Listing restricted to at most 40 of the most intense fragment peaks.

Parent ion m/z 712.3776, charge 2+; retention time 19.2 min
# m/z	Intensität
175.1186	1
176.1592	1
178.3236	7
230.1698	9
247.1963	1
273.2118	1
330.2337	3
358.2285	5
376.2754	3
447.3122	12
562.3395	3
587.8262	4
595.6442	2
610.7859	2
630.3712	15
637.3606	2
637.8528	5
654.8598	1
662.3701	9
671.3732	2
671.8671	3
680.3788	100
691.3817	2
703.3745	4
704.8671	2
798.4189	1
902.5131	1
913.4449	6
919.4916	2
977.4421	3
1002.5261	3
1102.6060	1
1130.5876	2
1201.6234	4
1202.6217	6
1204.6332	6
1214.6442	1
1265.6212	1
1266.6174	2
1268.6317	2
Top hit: [+229.1629]-QM[+15.9949]K[+100.0160]EDAK[+229.1629], 90%
Molecular formula: C54[13C]8H104N12[15N]2O21S; Calculated monoisotopic mass: 1422.7430 Da; Error: -1.7 ppm; Share of listed intensity explained: 64%; Cleavages seen: 6 of 6; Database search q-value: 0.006; Species: Mus musculus; Residues the ladder does not order: none
Annotated peaks: 230.17: whole tag, 330.23: a1, 358.23: b1, 376.28: y1, 447.31: y2, 562.34: y3, 680.38: prec-CH4SO++, 691.38: y4, 703.37: prec-H2O++, 798.42: b4-CH4SO, 913.44: b5-CH4SO, 919.49: y5, 977.44: b5, 1002.53: y6-CH4SO

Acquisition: Sample species: Mus musculus. Sample details: strain: C57BL/6J; material: quadriceps muscle; extract: TiO2 phosphopeptide enrichment (acetyl-lysine flow-through); sex: female; mixed groups: young, aged, aged + Corylin, pooled reference. Proteins were cut into peptides with trypsin. Instrument: Orbitrap Fusion Lumos.